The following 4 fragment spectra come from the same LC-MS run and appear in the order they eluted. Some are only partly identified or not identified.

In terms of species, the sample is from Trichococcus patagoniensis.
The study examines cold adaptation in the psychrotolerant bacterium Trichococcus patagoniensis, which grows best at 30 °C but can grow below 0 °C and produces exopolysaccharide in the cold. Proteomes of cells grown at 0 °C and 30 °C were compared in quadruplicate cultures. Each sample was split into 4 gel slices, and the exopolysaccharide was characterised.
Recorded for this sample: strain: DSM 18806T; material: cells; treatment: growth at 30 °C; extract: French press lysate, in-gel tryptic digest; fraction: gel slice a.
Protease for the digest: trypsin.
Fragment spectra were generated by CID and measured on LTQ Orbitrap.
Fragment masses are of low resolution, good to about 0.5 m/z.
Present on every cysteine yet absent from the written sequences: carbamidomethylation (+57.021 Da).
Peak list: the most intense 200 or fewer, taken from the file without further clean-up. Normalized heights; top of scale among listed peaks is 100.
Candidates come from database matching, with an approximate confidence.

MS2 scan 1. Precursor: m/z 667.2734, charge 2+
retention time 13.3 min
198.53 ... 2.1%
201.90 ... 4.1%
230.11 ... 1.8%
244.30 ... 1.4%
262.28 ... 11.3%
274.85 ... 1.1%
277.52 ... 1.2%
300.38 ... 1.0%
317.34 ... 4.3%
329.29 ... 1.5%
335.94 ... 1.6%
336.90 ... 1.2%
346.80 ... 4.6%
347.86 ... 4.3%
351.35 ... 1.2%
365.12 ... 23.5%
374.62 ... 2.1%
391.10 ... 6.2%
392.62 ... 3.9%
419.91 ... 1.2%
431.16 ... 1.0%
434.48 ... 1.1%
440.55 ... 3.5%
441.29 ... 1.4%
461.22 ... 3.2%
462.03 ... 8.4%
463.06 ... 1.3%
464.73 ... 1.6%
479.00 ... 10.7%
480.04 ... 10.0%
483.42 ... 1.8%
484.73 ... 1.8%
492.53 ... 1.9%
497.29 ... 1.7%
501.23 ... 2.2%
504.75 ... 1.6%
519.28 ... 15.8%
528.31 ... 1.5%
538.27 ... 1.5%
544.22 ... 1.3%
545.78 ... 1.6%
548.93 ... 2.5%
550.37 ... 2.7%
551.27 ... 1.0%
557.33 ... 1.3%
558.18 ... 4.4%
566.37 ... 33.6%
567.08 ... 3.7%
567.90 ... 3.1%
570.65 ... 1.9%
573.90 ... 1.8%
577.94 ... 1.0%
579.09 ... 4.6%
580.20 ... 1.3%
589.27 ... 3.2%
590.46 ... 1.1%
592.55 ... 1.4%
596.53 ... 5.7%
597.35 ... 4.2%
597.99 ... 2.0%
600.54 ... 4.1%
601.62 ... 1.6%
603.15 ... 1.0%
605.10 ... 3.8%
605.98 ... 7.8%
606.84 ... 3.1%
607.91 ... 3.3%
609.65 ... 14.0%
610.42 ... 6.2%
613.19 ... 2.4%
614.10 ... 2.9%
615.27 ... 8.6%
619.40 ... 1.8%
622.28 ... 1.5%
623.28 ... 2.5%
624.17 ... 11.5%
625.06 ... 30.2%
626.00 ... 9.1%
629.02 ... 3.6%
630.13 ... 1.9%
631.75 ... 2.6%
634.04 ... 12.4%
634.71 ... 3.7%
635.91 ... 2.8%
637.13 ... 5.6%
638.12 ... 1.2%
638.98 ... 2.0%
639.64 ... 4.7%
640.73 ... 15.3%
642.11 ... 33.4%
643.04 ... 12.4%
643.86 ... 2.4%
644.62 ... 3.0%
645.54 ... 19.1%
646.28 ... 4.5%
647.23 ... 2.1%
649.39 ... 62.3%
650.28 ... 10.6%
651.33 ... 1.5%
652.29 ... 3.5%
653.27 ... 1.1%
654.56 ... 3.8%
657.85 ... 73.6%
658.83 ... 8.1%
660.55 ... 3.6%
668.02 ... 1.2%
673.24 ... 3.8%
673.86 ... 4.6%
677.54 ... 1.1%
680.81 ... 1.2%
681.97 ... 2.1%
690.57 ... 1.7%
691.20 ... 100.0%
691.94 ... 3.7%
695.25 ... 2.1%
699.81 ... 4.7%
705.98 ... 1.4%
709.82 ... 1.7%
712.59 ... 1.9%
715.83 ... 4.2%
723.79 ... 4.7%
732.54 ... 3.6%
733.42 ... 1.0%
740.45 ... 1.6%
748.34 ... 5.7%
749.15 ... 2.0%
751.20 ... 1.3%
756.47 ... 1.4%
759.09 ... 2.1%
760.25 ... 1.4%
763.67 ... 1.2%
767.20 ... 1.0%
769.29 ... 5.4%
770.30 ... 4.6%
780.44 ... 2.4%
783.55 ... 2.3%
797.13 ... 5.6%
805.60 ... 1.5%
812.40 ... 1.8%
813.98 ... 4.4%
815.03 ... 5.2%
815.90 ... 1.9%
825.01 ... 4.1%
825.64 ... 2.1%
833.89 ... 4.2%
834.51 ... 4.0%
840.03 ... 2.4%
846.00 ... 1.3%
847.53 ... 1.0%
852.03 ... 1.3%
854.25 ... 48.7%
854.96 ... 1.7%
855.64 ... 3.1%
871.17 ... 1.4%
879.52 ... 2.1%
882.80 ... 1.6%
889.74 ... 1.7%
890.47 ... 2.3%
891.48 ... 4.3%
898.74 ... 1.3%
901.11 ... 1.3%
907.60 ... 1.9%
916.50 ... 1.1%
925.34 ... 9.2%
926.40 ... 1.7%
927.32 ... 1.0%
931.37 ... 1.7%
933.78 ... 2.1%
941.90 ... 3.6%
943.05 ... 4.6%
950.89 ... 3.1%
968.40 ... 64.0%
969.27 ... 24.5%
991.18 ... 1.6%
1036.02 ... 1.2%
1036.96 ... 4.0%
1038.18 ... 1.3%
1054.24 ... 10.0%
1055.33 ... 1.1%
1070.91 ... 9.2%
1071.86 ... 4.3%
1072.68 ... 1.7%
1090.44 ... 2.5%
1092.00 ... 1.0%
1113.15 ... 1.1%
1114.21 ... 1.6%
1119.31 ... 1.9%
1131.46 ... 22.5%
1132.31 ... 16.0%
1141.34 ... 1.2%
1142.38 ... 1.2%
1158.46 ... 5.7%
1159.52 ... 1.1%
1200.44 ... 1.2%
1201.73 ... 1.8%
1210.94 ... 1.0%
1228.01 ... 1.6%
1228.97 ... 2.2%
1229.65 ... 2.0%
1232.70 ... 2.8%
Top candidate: NSYNYGDQESR selected as M+1
ID confidence: 90%
Formula: C54H77N17O23
Explained peaks: 262.28 y2, 391.10 y3, 519.28 y4, 634.04 y5, 691.20 y6, 854.25 y7, 968.40 y8, 1131.46 y9, 566.37 y9++, 609.65 y10++, 201.90 b2, 365.12 b3, 479.00 b4, 642.11 b5, 1158.46 b10, 673.24 y6-H2O, 461.22 b4-H2O, 462.03 b4-NH3, 624.17 b5-H2O, 625.06 b5-NH3, 797.13 b7-NH3, 925.34 b8-NH3, 1054.24 b9-NH3, 657.85 precursor-H2O++, 463.06 b4-NH3 isotope, 626.00 b5-NH3 isotope, 643.04 b5 isotope, 926.40 b8-NH3 isotope, 969.27 y8 isotope, 1055.33 b9-NH3 isotope, 1132.31 y9 isotope, 1159.52 b10 isotope

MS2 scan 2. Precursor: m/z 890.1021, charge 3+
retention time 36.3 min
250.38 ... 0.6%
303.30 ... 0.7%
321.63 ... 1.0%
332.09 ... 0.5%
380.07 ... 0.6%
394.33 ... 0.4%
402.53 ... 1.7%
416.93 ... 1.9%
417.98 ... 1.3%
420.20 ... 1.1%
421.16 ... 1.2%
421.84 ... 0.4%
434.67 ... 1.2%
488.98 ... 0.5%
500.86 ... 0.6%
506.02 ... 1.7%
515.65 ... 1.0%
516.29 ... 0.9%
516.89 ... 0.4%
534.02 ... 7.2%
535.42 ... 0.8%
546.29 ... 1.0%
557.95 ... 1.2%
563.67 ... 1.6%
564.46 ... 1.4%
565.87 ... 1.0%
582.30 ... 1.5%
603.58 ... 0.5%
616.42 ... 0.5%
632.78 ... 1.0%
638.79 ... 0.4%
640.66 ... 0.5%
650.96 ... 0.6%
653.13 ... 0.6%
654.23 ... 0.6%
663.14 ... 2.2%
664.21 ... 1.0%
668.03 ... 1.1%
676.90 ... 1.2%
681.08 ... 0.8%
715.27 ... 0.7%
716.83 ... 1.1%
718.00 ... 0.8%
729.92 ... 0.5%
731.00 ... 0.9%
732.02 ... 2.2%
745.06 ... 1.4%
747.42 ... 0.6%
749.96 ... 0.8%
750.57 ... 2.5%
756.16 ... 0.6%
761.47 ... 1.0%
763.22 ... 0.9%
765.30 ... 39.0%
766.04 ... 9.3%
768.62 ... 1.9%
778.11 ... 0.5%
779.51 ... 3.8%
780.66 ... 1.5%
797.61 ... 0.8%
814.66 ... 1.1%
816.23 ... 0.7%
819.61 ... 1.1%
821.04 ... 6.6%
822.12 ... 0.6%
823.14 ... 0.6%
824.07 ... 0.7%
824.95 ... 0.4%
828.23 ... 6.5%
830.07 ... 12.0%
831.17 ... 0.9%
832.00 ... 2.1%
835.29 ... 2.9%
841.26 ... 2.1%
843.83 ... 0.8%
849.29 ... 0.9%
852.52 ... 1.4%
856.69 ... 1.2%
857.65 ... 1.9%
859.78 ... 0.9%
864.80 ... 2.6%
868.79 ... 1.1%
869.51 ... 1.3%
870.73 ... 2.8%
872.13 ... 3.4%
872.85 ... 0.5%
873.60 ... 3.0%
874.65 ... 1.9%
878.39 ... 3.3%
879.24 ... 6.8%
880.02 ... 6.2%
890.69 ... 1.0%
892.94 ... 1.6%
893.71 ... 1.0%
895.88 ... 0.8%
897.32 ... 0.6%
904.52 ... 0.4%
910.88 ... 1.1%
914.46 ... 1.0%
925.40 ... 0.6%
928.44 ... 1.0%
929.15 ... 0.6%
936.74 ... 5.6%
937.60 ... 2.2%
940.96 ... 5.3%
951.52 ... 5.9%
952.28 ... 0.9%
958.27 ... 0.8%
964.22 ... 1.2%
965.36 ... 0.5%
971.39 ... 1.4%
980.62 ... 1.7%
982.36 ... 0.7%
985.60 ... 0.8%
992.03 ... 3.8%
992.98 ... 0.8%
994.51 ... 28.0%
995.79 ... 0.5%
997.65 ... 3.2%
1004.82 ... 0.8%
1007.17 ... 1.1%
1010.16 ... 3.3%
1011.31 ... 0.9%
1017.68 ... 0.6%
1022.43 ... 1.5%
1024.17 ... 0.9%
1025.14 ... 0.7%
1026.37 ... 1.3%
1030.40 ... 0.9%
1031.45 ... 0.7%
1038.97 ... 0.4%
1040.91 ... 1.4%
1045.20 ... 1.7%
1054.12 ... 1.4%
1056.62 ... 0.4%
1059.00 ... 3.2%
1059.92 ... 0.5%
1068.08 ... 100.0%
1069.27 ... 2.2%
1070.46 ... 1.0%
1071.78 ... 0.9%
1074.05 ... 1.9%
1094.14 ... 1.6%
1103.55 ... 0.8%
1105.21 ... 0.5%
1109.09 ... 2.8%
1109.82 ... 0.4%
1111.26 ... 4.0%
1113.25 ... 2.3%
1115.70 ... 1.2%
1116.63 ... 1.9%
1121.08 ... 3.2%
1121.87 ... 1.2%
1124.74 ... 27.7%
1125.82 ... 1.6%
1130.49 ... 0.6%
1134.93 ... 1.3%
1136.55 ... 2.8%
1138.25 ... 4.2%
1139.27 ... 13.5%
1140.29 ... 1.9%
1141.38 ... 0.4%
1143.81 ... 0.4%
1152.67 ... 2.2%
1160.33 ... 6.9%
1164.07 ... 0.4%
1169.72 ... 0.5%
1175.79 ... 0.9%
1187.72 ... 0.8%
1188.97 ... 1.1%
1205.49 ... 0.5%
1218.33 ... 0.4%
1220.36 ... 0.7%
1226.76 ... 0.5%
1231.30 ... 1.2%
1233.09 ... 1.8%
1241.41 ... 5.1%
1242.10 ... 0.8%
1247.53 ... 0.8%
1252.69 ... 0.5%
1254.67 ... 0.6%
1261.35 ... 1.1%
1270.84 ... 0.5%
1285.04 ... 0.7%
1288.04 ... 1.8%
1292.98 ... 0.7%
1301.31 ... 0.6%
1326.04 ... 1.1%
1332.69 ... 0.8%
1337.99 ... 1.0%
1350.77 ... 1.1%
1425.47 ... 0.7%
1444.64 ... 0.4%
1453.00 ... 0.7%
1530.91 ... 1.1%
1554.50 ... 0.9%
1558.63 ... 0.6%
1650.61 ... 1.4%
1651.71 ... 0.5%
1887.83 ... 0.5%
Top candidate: VSYAIFS(fo)DVEPNPTTDTVNRGTEK
ID confidence: 90%
Formula: C115H178N30O43
Explained peaks: 765.30 y14++, 830.07 y15++, 879.24 y16++, 936.74 y17++, 994.51 y18++, 1068.08 y19++, 1124.74 y20++, 1160.33 y21++, 1241.41 y22++, 534.02 b5, 1010.16 b9, 1139.27 b10, 1059.00 y19-H2O++, 766.04 b14-H2O++, 873.60 b16-H2O++, 1111.26 a10, 1011.31 b9 isotope, 1140.29 b10 isotope

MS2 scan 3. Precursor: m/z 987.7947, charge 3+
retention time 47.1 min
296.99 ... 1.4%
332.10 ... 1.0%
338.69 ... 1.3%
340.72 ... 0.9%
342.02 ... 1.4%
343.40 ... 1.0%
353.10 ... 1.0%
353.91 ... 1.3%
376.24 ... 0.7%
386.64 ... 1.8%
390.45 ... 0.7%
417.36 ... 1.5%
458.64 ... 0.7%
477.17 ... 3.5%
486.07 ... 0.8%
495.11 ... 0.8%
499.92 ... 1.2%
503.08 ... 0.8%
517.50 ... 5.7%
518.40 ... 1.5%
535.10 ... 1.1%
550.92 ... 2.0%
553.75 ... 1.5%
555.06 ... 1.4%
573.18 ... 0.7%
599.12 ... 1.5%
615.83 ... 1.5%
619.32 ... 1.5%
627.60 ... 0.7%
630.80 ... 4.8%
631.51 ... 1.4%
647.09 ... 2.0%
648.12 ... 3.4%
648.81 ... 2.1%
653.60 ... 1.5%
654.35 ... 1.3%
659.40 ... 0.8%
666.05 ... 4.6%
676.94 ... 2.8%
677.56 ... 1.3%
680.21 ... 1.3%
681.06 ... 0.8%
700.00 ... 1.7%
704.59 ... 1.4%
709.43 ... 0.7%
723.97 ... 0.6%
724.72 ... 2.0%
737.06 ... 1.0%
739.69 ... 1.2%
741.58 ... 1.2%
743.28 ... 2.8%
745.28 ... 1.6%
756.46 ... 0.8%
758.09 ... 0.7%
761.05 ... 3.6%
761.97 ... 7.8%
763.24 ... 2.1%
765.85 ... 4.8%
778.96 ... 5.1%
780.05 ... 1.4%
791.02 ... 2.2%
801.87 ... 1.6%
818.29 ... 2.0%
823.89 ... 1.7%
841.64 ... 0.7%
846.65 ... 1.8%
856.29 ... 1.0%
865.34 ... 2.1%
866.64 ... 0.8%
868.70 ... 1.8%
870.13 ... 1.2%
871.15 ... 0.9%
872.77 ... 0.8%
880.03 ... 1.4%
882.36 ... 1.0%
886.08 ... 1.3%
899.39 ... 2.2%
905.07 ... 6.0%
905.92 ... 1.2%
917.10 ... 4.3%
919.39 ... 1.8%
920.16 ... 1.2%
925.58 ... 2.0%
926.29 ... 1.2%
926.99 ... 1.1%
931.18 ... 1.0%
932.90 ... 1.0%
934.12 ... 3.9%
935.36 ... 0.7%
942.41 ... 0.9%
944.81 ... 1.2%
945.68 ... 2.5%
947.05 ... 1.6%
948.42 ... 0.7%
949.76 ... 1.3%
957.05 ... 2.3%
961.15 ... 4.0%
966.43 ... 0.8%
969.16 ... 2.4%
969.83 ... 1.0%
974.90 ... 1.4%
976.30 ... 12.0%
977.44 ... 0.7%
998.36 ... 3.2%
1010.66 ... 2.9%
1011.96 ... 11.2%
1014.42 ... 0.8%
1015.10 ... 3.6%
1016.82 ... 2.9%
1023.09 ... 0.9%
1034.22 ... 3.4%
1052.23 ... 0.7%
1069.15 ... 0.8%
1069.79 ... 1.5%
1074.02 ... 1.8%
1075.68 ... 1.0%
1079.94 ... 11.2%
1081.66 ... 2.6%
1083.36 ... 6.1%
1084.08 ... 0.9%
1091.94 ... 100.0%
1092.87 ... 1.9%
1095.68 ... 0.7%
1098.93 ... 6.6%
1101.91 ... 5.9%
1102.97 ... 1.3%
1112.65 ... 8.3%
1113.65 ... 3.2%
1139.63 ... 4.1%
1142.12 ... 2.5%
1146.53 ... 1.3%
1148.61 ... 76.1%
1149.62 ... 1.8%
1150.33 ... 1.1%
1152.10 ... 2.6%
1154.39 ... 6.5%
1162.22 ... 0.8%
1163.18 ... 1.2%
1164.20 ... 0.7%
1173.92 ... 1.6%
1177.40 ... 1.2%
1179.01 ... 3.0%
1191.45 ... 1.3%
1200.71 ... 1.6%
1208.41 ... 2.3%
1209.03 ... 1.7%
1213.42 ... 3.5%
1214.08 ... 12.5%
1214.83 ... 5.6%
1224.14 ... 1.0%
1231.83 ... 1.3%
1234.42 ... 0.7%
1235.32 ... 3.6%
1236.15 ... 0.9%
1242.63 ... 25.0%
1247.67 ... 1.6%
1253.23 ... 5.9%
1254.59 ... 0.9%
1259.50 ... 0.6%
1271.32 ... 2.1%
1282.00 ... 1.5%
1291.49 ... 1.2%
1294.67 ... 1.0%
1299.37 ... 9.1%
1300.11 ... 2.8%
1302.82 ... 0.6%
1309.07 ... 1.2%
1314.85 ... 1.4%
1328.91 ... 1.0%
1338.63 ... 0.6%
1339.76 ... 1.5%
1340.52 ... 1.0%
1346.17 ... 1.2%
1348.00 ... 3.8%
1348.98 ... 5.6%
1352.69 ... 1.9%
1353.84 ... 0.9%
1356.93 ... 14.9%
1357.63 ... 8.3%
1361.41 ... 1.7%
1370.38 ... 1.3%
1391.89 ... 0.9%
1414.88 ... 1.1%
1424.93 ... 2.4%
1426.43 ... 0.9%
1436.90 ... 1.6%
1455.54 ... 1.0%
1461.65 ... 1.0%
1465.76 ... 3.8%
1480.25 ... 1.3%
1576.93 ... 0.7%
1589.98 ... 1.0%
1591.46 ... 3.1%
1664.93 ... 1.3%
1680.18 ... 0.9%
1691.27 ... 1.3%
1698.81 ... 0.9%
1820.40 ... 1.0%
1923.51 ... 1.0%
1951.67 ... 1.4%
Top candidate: TFDNGMICASEQAAIVDS(fo)EIYDEVKK
ID confidence: 35%
Explained peaks: 1253.23 y10, 976.30 y17++, 1011.96 y18++, 1091.94 y19++, 1148.61 y20++, 1214.08 y21++, 1242.63 y22++, 1299.37 y23++, 1356.93 y24++, 666.05 b6, 778.96 b7, 1034.22 b19++, 763.24 y6-H2O, 1235.32 y10-H2O, 761.05 b7-H2O, 761.97 b7-NH3, 1079.94 b10-NH3, 1591.46 b15-H2O, 1081.66 b20-H2O++, 780.05 b7 isotope, 1236.15 y10-H2O isotope

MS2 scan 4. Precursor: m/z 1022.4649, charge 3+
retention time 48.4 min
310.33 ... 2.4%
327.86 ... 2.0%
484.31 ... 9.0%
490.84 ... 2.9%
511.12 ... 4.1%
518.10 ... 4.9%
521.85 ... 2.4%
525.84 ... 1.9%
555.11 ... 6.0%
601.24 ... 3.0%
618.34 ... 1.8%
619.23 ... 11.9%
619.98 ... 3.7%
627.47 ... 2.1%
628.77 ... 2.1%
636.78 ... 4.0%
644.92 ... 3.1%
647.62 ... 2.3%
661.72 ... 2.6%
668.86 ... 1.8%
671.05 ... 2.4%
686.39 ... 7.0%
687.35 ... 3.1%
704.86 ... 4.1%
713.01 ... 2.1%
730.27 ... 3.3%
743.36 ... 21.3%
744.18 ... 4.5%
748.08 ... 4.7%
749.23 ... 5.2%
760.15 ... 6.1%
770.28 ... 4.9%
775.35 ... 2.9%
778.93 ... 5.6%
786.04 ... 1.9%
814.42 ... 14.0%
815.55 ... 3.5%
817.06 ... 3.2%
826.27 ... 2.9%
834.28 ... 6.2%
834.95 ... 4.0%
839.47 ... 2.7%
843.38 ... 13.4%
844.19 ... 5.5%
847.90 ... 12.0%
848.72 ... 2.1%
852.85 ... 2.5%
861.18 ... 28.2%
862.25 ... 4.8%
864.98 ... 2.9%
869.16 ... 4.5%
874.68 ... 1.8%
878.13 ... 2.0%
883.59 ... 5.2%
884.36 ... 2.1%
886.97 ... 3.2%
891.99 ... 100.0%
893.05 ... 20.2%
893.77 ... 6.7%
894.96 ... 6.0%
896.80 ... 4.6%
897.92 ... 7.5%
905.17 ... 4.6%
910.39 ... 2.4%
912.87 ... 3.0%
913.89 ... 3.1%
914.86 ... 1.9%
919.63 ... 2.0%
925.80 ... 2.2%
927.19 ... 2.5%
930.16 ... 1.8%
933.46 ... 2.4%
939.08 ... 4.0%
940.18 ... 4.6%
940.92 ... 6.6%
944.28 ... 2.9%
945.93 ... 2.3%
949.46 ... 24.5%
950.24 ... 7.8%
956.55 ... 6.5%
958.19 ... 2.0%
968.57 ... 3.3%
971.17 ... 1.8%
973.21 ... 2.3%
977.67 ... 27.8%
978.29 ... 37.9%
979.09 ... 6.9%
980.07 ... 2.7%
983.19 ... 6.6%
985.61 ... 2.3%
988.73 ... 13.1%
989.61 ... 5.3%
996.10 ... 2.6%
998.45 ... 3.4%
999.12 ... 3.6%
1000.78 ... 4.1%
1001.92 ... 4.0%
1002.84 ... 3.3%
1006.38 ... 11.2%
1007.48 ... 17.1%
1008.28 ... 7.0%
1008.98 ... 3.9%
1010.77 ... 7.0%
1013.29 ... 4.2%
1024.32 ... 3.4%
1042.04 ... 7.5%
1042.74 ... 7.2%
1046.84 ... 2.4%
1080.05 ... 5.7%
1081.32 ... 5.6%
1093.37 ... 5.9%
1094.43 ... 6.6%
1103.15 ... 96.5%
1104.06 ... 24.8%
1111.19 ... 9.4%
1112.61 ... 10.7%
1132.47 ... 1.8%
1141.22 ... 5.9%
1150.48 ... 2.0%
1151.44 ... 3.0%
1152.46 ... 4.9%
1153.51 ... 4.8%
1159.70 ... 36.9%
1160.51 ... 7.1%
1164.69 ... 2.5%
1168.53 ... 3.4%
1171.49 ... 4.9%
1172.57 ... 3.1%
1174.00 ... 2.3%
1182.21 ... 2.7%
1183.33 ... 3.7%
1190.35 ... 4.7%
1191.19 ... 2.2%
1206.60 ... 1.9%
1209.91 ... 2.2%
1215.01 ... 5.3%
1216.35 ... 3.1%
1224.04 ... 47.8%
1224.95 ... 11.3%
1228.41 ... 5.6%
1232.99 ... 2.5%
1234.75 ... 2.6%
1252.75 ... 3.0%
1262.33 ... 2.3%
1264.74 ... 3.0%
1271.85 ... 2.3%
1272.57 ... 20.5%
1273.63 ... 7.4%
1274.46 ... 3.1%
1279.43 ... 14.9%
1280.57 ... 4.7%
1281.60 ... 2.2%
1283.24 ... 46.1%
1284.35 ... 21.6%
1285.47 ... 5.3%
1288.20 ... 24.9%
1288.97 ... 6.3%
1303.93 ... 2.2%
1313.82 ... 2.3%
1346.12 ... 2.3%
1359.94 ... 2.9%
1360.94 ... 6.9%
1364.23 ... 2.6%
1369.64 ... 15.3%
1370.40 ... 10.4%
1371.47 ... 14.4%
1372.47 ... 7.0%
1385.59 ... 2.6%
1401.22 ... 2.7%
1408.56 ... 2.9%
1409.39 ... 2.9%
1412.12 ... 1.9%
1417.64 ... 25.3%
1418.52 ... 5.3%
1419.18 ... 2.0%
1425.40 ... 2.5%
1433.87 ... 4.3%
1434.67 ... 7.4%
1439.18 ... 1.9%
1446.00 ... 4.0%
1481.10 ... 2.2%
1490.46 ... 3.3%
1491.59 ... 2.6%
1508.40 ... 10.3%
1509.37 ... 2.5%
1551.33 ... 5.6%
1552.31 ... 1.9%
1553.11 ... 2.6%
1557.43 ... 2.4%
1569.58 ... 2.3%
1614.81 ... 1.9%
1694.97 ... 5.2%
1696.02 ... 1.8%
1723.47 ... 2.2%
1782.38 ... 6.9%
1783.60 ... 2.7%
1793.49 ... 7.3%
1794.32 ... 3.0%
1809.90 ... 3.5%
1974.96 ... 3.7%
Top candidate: TPEYQELYSGDPQWVTES(fo)IAGMAHDGR
ID confidence: 85%
Formula: C133H193N35O47S
Explained peaks: 484.31 y4, 743.36 y7, 814.42 y8, 1171.49 y11, 1272.57 y12, 1371.47 y13, 891.99 y16++, 949.46 y17++, 978.29 y18++, 1103.15 y20++, 1159.70 y21++, 1224.04 y22++, 1288.20 y23++, 1369.64 y24++, 988.73 y26+++, 619.23 b5, 861.18 b7, 1168.53 b10, 1508.40 b13, 847.90 b14++, 1417.64 b25++, 1006.38 b8-H2O, 1007.48 b8-NH3, 843.38 y15++ or b7-H2O, 1279.43 y23-H2O++ or y23-NH3++, 744.18 y7 isotope, 815.55 y8 isotope, 862.25 b7 isotope, 1172.57 y11 isotope, 1273.63 y12 isotope, 1372.47 y13 isotope, 1509.37 b13 isotope